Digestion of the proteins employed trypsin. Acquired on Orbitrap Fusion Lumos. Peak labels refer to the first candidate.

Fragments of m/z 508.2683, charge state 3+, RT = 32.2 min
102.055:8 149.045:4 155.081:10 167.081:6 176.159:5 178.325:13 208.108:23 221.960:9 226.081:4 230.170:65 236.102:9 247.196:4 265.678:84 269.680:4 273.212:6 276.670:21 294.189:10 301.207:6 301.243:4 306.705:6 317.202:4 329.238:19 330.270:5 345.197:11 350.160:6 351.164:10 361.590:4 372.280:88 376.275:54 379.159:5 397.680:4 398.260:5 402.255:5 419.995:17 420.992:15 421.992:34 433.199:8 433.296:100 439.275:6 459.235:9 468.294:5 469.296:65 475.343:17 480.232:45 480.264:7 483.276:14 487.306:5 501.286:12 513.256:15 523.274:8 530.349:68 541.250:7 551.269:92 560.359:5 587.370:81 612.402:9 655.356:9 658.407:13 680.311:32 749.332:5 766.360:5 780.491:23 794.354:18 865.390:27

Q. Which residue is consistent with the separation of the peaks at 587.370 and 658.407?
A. The gap amounts to 71.037; the matching residue is alanine (A) at residue mass 71.037.

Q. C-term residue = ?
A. Lysine, i.e. K.

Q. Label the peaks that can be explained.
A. E immonium (102.06) | internal GP (155.08) | intact tag (230.17) | y3^2 (265.68) | y4^2 (294.19) | a1 (301.24) | b1 (329.24) | y1 (376.28) | y2 (433.30) | b2 (480.23) | a3 (523.27) | y3 (530.35) | b3 (551.27) | y4 (587.37) | y5 (658.41) | b4 (680.31) | a5 (766.36) | b5 (794.35) | b6 (865.39)

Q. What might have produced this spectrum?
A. (+229.16)-VC(+47.98)AENAAGPGK(+229.16)
Confidence: 90%
Alternative assignments: none